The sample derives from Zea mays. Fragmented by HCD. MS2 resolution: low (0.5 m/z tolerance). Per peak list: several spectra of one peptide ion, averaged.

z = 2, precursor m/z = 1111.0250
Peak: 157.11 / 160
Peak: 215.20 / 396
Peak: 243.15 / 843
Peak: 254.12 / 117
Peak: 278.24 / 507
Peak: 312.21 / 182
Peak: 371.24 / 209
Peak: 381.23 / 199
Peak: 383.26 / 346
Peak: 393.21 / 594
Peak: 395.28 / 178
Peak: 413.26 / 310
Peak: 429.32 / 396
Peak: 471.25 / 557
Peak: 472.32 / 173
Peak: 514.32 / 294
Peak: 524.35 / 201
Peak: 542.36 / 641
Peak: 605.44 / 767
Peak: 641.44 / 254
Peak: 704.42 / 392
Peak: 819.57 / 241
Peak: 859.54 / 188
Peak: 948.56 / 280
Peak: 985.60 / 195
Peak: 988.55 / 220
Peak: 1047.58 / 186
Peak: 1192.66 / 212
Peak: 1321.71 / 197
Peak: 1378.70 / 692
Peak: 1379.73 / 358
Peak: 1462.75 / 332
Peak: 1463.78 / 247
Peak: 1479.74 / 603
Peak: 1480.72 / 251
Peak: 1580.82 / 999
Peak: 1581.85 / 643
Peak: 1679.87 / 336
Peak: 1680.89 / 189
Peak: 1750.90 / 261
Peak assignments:
y2 278.24
y3 393.21
y5 605.44
y6 704.42
y7 819.57
y8 948.56
y10 1192.66
y11 1321.71
y12 1378.70
y13 1479.74
y14 1580.82
y15 1679.87
y16 1750.90
b2 243.15
b4 471.25
b5 542.36
b6 641.44
y13-17 1462.75
b5-18 524.35
a2 215.20
a5 514.32
b4 M+1 472.32
y12 M+1 1379.73
y13-17 M+1 1463.78
y13 M+1 1480.72
y14 M+1 1581.85
y15 M+1 1680.89
Peptide call: LEEVAVTTGEEDEDVLVDMK (very high)
Modifications: none
Chemical formula: C93H153N21O39S
Calculated mass: 2220.0355 Da
Matched intensity: 80%
Backbone bonds with an ion: 14 of 19